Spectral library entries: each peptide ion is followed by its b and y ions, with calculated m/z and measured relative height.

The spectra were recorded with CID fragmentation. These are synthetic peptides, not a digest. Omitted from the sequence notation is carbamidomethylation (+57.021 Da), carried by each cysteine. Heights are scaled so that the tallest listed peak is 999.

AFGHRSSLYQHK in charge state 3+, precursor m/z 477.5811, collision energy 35
peak 147.113 / 13 (y_1)
peak 207.100 / 1 (b_4^2)
peak 219.113 / 73 (b_2)
peak 276.134 / 12 (b_3)
peak 284.172 / 14 (y_2)
peak 285.151 / 14 (b_5^2)
peak 288.150 / 12 (y_4^2)
peak 328.667 / 15 (b_6^2)
peak 344.692 / 5 (y_5^2)
peak 372.183 / 23 (b_7^2)
peak 388.208 / 1 (y_6^2)
peak 412.230 / 9 (y_3)
peak 413.193 / 11 (b_4)
peak 428.725 / 71 (b_8^2)
peak 431.725 / 7 (y_7^2)
peak 509.775 / 45 (y_8^2)
peak 510.257 / 45 (b_9^2)
peak 569.294 / 24 (b_5)
peak 574.286 / 43 (b_10^2)
peak 575.294 / 42 (y_4)
peak 578.305 / 82 (y_9^2)
peak 606.815 / 999 (y_10^2)
peak 642.815 / 172 (b_11^2)
peak 656.326 / 2 (b_6)
peak 680.349 / 67 (y_11^2)
peak 688.378 / 10 (y_5)
peak 743.358 / 7 (b_7)
peak 775.410 / 6 (y_6)
peak 856.442 / 10 (b_8)
peak 862.442 / 7 (y_7)
peak 1019.506 / 2 (b_9)
peak 1147.564 / 15 (b_10)

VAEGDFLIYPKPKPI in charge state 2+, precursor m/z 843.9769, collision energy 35
peak 300.155 / 11 (b_3)
peak 357.177 / 43 (b_4)
peak 357.250 / 43 (y_3)
peak 454.302 / 356 (y_4)
peak 472.204 / 98 (b_5)
peak 478.302 / 4 (y_8^2)
peak 582.397 / 370 (y_5)
peak 608.379 / 30 (y_10^2)
peak 617.329 / 26 (b_11^2)
peak 619.272 / 64 (b_6)
peak 679.450 / 999 (y_6)
peak 694.403 / 154 (y_12^2)
peak 732.356 / 302 (b_7)
peak 758.924 / 237 (y_13^2)
peak 778.430 / 47 (b_14^2)
peak 794.443 / 123 (y_14^2)
peak 845.440 / 1 (b_8)
peak 955.598 / 527 (y_8)
peak 1008.504 / 312 (b_9)
peak 1068.682 / 260 (y_9)
peak 1105.556 / 14 (b_10)
peak 1215.750 / 178 (y_10)
peak 1233.651 / 42 (b_11)
peak 1330.704 / 23 (b_12)
peak 1330.777 / 23 (y_11)
peak 1387.798 / 38 (y_12)
peak 1458.799 / 275 (b_13)
peak 1516.841 / 17 (y_13)

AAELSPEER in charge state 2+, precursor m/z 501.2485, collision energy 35
peak 143.081 / 20 (b_2)
peak 175.119 / 11 (y_1)
peak 265.632 / 41 (y_4^2)
peak 272.124 / 211 (b_3)
peak 304.162 / 34 (y_2)
peak 309.148 / 27 (y_5^2)
peak 365.690 / 2 (y_6^2)
peak 385.208 / 391 (b_4)
peak 430.211 / 318 (y_7^2)
peak 433.204 / 10 (y_3)
peak 465.730 / 33 (y_8^2)
peak 472.240 / 496 (b_5)
peak 530.257 / 854 (y_4)
peak 569.293 / 4 (b_6)
peak 617.289 / 999 (y_5)
peak 698.336 / 15 (b_7)
peak 730.373 / 380 (y_6)
peak 827.378 / 17 (b_8)
peak 859.416 / 135 (y_7)
peak 930.453 / 1 (y_8)

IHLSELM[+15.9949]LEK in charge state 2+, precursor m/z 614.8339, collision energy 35
peak 251.150 / 445 (b_2)
peak 276.155 / 29 (y_2)
peak 325.183 / 6 (y_5^2)
peak 347.200 / 12 (b_6^2)
peak 364.234 / 283 (b_3)
peak 389.239 / 36 (y_3)
peak 389.704 / 36 (y_6^2)
peak 420.718 / 24 (b_7^2)
peak 433.220 / 12 (y_7^2)
peak 451.266 / 31 (b_4)
peak 477.260 / 14 (b_8^2)
peak 489.762 / 16 (y_8^2)
peak 536.275 / 116 (y_4)
peak 541.781 / 72 (b_9^2)
peak 558.292 / 423 (y_9^2)
peak 580.309 / 44 (b_5)
peak 649.359 / 51 (y_5)
peak 693.393 / 98 (b_6)
peak 778.401 / 61 (y_6)
peak 840.428 / 59 (b_7)
peak 865.434 / 480 (y_7)
peak 953.512 / 50 (b_8)
peak 978.518 / 999 (y_8)
peak 1082.555 / 108 (b_9)
peak 1115.577 / 8 (y_9)

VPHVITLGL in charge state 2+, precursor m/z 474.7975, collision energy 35
peak 132.102 / 1 (y_1)
peak 189.123 / 558 (y_2)
peak 197.128 / 12 (b_2)
peak 217.132 / 1 (b_4^2)
peak 273.674 / 3 (b_5^2)
peak 302.207 / 190 (y_3)
peak 324.197 / 2 (b_6^2)
peak 334.187 / 40 (b_3)
peak 376.737 / 2 (y_7^2)
peak 380.739 / 29 (b_7^2)
peak 403.255 / 522 (y_4)
peak 409.250 / 178 (b_8^2)
peak 425.263 / 18 (y_8^2)
peak 433.256 / 113 (b_4)
peak 516.339 / 101 (y_5)
peak 546.340 / 817 (b_5)
peak 615.408 / 21 (y_6)
peak 647.388 / 279 (b_6)
peak 752.466 / 12 (y_7)
peak 760.472 / 999 (b_7)
peak 817.493 / 614 (b_8)
peak 849.519 / 16 (y_8)

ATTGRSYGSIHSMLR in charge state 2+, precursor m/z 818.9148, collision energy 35
peak 274.140 / 2 (b_3)
peak 288.203 / 43 (y_2)
peak 331.161 / 5 (b_4)
peak 419.243 / 77 (y_3)
peak 422.229 / 6 (y_7^2)
peak 441.209 / 25 (b_9^2)
peak 487.262 / 195 (b_5)
peak 506.276 / 285 (y_4)
peak 532.271 / 28 (y_9^2)
peak 566.281 / 362 (b_11^2)
peak 574.294 / 98 (b_6)
peak 575.787 / 72 (y_10^2)
peak 609.797 / 659 (b_12^2)
peak 643.334 / 410 (y_5)
peak 653.838 / 82 (y_11^2)
peak 675.317 / 341 (b_13^2)
peak 682.349 / 137 (y_12^2)
peak 731.859 / 350 (b_14^2)
peak 732.872 / 205 (y_13^2)
peak 737.358 / 129 (b_7)
peak 756.419 / 207 (y_6)
peak 783.396 / 109 (y_14^2)
peak 794.379 / 178 (b_8)
peak 843.451 / 176 (y_7)
peak 881.411 / 116 (b_9)
peak 900.472 / 599 (y_8)
peak 994.495 / 537 (b_10)
peak 1063.535 / 458 (y_9)
peak 1131.554 / 334 (b_11)
peak 1150.567 / 999 (y_10)
peak 1218.586 / 96 (b_12)
peak 1306.668 / 4 (y_11)
peak 1349.627 / 88 (b_13)
peak 1363.690 / 7 (y_12)
peak 1462.711 / 433 (b_14)
peak 1464.738 / 37 (y_13)